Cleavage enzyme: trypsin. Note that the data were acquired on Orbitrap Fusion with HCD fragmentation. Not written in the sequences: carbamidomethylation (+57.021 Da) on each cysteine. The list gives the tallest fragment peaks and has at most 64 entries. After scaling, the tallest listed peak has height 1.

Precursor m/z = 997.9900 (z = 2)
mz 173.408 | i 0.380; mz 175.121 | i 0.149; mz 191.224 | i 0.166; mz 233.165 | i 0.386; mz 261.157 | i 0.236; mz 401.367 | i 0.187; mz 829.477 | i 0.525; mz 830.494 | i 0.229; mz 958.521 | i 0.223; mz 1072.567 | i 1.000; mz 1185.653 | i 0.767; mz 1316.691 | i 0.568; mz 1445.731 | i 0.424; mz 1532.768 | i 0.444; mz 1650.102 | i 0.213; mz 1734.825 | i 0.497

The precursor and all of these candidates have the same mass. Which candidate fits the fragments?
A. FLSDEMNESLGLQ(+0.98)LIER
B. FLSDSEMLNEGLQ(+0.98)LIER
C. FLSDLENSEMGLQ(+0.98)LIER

B, i.e. FLSDSEMLNEGLQ(+0.98)LIER.

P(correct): 90%
Annotation: 175.121: y1; 829.477: y7; 958.521: y8; 1072.567: y9; 1185.653: y10; 1316.691: y11; 1445.731: y12; 1532.768: y13; 1734.825: y15; 261.157: b2; 233.165: a2